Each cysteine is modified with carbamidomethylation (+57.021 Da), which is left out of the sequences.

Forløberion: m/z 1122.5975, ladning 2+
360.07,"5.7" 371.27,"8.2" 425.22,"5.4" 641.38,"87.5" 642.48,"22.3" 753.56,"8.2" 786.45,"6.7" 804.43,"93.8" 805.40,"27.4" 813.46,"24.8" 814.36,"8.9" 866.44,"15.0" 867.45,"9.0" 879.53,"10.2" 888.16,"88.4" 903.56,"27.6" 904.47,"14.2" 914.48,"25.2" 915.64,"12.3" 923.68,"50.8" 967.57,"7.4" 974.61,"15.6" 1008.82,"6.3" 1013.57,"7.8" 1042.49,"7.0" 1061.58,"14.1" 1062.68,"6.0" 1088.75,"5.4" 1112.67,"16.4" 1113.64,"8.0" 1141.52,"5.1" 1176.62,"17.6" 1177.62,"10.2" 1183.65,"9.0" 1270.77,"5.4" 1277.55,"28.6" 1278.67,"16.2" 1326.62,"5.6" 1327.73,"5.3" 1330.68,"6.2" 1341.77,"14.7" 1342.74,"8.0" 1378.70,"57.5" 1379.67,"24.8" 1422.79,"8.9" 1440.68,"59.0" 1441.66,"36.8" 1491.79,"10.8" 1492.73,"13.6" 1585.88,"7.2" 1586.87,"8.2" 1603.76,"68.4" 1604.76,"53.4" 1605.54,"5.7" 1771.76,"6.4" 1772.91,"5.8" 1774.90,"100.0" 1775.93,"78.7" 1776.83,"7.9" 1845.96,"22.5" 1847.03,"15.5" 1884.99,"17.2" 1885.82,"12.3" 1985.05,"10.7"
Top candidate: VEAVAPWLTTDSAVYPAIVNK
Conf.: secure
Other contenders: n/a
PTMs: none | Calculated monoisotopic mass: 2243.1838 Da | Mass error: -1.5 ppm | Intensity explained: 88% | Bonds covered: 14 of 20 | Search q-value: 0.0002 | Protein: UPF0182 protein Rv3193c (Rv3193c, P9WFL3) | Protein positions: 577-597 | Neutral mass: 2243.180 Da | Residues whose order the peaks leave open: V1-E2, A3-V4, P6-W7, P16-A17, V19-K21
Fragment assignments: 360.07 -> y3, 371.27 -> a4, 641.38 -> y6, 642.48 -> y6 13C, 753.56 -> b7, 786.45 -> y7-H2O, 804.43 -> y7, 805.40 -> y7 13C, 866.44 -> b8, 867.45 -> b8 13C, 888.16 -> y16++, 903.56 -> y8, 904.47 -> y8 13C, 914.48 -> y17-H2O++, 923.68 -> y17++, 967.57 -> b9, 974.61 -> y9, 1008.82 -> y19++, 1061.58 -> y10, 1062.68 -> y10 13C, 1176.62 -> y11, 1177.62 -> y11 13C, 1183.65 -> b11, 1270.77 -> b12, 1277.55 -> y12, 1278.67 -> y12 13C, 1341.77 -> b13, 1342.74 -> b13 13C, 1378.70 -> y13, 1379.67 -> y13 13C, 1422.79 -> b14-H2O, 1440.68 -> b14, 1441.66 -> b14 13C, 1491.79 -> y14, 1585.88 -> b15-H2O, 1586.87 -> b15-H2O 13C, 1603.76 -> b15, 1604.76 -> b15 13C, 1771.76 -> b17, 1772.91 -> b17 13C, 1774.90 -> y16, 1775.93 -> y16 13C, 1845.96 -> y17, 1847.03 -> y17 13C, 1884.99 -> b18, 1885.82 -> b18 13C

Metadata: Species sampled: Mycobacterium tuberculosis variant bovis BCG. The proteomes of membrane vesicles (extracellular vesicles) from Mycobacterium bovis BCG were compared between two culture conditions: static culture in Sauton's medium, used for vaccine production, and planktonic culture in Mueller-Hinton II broth. Two samples came from each condition. The sample: strain: BCG; material: membrane vesicles; extract: SDS-PAGE in-gel tryptic digest. Protein cleavage by trypsin. Mass spectrometer: LTQ Orbitrap Velos Pro. Fragment masses are of low resolution, good to about 0.5 m/z.